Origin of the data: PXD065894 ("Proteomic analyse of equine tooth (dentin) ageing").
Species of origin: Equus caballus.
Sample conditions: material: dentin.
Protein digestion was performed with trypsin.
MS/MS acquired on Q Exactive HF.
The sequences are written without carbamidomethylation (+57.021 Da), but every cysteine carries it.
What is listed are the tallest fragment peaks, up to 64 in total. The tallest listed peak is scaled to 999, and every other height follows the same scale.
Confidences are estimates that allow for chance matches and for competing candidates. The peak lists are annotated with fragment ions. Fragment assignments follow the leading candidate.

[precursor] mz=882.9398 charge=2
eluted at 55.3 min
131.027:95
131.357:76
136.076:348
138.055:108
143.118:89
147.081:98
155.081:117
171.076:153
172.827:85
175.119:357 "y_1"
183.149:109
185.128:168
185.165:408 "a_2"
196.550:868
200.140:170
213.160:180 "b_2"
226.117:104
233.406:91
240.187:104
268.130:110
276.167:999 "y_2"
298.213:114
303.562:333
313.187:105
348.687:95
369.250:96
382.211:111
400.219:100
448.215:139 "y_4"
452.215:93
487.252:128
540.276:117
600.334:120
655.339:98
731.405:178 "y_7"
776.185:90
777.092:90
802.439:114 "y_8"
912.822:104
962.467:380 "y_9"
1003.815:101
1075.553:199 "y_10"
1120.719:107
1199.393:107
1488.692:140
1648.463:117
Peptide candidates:
1. LVSENM(+15.99)LCAGILGDTR (0.99)
Elemental formula: C72H125N21O26S2 | Calculated monoisotopic mass: 1763.8546 Da | Backbone bonds with an ion: 8 of 15 | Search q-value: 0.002 | Source protein: Vitamin K-dependent protein C (PROC, Q28380) | Protein positions: 103-118 | Cleavage: one end was not made by the enzyme | Residues the ladder does not order: L1-V2, S3-M6, G10-L12, G13-D14